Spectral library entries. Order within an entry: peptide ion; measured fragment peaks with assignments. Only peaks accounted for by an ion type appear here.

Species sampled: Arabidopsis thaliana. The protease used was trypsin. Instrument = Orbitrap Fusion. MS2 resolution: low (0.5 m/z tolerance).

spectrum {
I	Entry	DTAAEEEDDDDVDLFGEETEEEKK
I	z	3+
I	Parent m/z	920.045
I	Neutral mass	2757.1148
| mass/charge | INTENSITY | assignment |
| --- | --- | --- |
| 189.02 | 801 | a(2) |
| 199.04 | 4062 | b(2)-H2O |
| 217.17 | 1233 | b(2) |
| 270.05 | 5654 | b(3)-H2O |
| 275.20 | 979 | y(2) |
| 288.11 | 3518 | b(3) |
| 359.21 | 1298 | b(4) |
| 488.21 | 1138 | b(5) |
| 533.32 | 1063 | y(4) |
| 613.32 | 922 | y(10)++ |
| 662.35 | 983 | y(5) |
| 727.51 | 1216 | y(12)++ |
| 763.50 | 2212 | y(6) |
| 834.54 | 1210 | y(14)++ |
| 892.37 | 2874 | y(7) |
| 893.39 | 848 | y(7) 13C |
| 949.71 | 934 | y(16)++ |
| 1007.14 | 1842 | y(17)++ |
| 1062.48 | 1306 | y(18)-H2O++ |
| 1071.55 | 2468 | y(18)++ |
| 1078.47 | 10000 | y(9) |
| 1079.46 | 3813 | y(9) 13C |
| 1127.07 | 1860 | y(19)-H2O++ |
| 1136.12 | 2500 | y(19)++ |
| 1200.69 | 2847 | y(20)++ |
| 1225.49 | 6196 | y(10) |
| 1226.52 | 3230 | y(10) 13C |
| 1236.21 | 1171 | y(21)++ |
| 1338.67 | 2734 | y(11) |
| 1339.61 | 1552 | y(11) 13C |
| 1453.71 | 3135 | y(12) |
| 1454.72 | 2021 | y(12) 13C |
}
Confidence in the match: 0.99

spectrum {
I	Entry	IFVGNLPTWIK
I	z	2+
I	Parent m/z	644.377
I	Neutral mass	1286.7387
| mass/charge | INTENSITY | assignment |
| --- | --- | --- |
| 120.18 | 1139 | imm(F) |
| 233.16 | 9077 | a(2) |
| 260.14 | 779 | y(2) |
| 261.11 | 6519 | b(2) |
| 417.16 | 898 | b(4) |
| 446.24 | 2179 | y(3) |
| 531.35 | 829 | b(5) |
| 547.35 | 932 | y(4) |
| 626.42 | 2136 | b(6)-H2O or y(5)-H2O |
| 757.46 | 1500 | y(6) |
| 871.54 | 1615 | y(7) |
| 928.53 | 9180 | y(8) |
| 929.56 | 4514 | y(8) 13C |
| 1027.60 | 10000 | y(9) |
| 1174.67 | 2200 | y(10) |
| 1175.60 | 1061 | y(10) 13C |
}
Confidence in the match: 0.99

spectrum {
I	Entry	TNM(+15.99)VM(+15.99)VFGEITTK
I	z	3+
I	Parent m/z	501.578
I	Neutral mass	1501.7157
| mass/charge | INTENSITY | assignment |
| --- | --- | --- |
| 129.16 | 4710 | y(1)-H2O |
| 147.08 | 2608 | y(1) |
| 175.12 | 4379 | y(3)++ |
| 248.10 | 2467 | y(2) |
| 349.12 | 3394 | y(3) |
| 363.12 | 3420 | b(3) |
| 462.17 | 10000 | b(4) |
| 609.26 | 4052 | b(5) |
| 648.37 | 9576 | y(6) |
| 649.40 | 2822 | y(6) 13C |
| 795.46 | 3870 | y(7) |
}
Confidence in the match: 0.99

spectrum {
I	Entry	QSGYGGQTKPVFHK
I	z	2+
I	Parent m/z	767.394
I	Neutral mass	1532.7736
| mass/charge | INTENSITY | assignment |
| --- | --- | --- |
| 130.10 | 805 | y(1)-NH3 |
| 216.12 | 1414 | b(2) |
| 266.15 | 1257 | y(2)-H2O |
| 284.31 | 3018 | y(2) |
| 418.18 | 955 | b(4)-H2O |
| 419.22 | 1482 | b(4)-NH3 |
| 431.35 | 2325 | y(3) |
| 476.22 | 1228 | b(5)-NH3 |
| 533.20 | 844 | b(6)-NH3 |
| 550.10 | 1721 | y(10)++ |
| 609.34 | 1644 | y(5)-H2O |
| 627.44 | 4937 | y(5) |
| 628.42 | 2539 | y(5) 13C |
| 659.93 | 2651 | y(12)++ |
| 703.73 | 2260 | y(13)++ |
| 758.69 | 10000 | p-H2O++ |
| 762.29 | 1409 | b(8)-NH3 |
| 856.61 | 2661 | y(7) |
| 857.47 | 711 | y(7) 13C |
| 889.49 | 881 | b(9)-H2O |
| 1080.77 | 714 | y(10)-H2O |
| 1098.62 | 3140 | y(10) |
| 1099.63 | 2095 | y(10) 13C |
| 1232.70 | 1079 | b(12)-H2O |
| 1318.80 | 2275 | y(12) |
| 1319.66 | 1111 | y(12) 13C |
}
Confidence in the match: 0.99